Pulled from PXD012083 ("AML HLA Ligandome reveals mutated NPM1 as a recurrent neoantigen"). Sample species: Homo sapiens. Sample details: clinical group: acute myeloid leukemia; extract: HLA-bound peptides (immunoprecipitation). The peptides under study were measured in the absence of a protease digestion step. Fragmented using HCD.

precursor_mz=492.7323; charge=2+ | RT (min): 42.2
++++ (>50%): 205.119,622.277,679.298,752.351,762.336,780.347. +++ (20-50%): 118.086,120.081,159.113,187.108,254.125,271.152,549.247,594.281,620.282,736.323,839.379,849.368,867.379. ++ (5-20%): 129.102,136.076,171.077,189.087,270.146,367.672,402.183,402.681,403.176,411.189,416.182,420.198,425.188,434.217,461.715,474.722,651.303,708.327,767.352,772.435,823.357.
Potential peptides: {"NRYGMGTSV": "secure, 99%"}
Formula: C40H65N13O14S; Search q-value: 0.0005; Neutral mass: 983.450 Da; Order not shown by the fragments: N1-R2, G4-M5
Fragment ions:
m/z 118.086: y1
m/z 205.119: y2
m/z 271.152: b2
m/z 434.217: b3
m/z 622.277: b5
m/z 679.298: b6
m/z 780.347: b7
m/z 867.379: b8
m/z 187.108: y2-H2O
m/z 254.125: b2-NH3
m/z 762.336: b7-H2O
m/z 849.368: b8-H2O
m/z 425.188: b8-H2O++
m/z 594.281: a5
m/z 651.303: a6
m/z 752.351: a7
m/z 839.379: a8
m/z 171.077: TS-H2O internal
m/z 189.087: TS internal
m/z 136.076: immonium Y